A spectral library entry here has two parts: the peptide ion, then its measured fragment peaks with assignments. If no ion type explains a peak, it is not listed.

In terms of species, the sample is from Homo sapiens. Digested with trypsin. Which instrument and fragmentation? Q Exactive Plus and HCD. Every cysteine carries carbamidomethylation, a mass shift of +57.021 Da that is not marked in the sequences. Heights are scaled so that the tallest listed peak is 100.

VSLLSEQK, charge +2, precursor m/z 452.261
```
129.1023; 22.4 <y1-H2O>
147.1129; 7.5 <y1>
159.1128; 39.7 <a2>
187.1076; 37.6 <b2>
258.1430; 11.9 <y2-NH3>
275.1711; 17.0 <y2>
282.1815; 20.2 <b3-H2O>
491.2464; 52.8 <y4>
604.3297; 61.0 <y5>
717.4140; 69.0 <y6>
786.4400; 10.1 <y7-H2O>
804.4471; 100.0 <y7>
```
Probability correct: 99%

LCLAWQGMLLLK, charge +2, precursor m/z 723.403
```
129.1022; 15.1 <y1-H2O>
147.1131; 12.4 <y1>
159.0921; 11.7 <immonium W>
246.1267; 24.2 <a2>
274.1224; 100.0 <b2>
387.2044; 39.1 <b3>
415.2361; 10.2 <internal-GMLL>
674.4282; 25.4 <y6>
714.4035; 10.0 <p-H2O^2>
755.3440; 12.9 <b6-NH3>
785.4631; 14.1 <y7-NH3>
802.4852; 22.5 <y7>
988.5718; 49.3 <y8>
1059.5994; 60.7 <y9>
1172.6737; 49.3 <y10>
```
Probability correct: 99%

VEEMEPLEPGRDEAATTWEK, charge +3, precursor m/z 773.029
```
129.1019; 5.2 <y1-H2O>
147.1118; 9.1 <y1>
201.1228; 31.2 <a2>
229.1183; 40.8 <b2>
259.0936; 8.0 <internal-EE>
340.1877; 4.3 <internal-EPL>
358.1613; 26.0 <b3>
462.2306; 4.8 <y3>
489.2055; 5.5 <b4>
563.2822; 5.3 <y4>
664.3364; 4.6 <y5>
680.8312; 34.0 <y12^2>
745.3511; 6.8 <y13^2>
850.4182; 100.0 <y15^2>
905.9285; 8.6 <y16-H2O^2>
914.9365; 27.2 <y16^2>
980.4611; 22.7 <y17^2>
1035.9858; 8.4 <y18-H2O^2>
1044.9764; 42.5 <y18^2>
1109.5172; 7.8 <y19^2>
```
Probability correct: 99%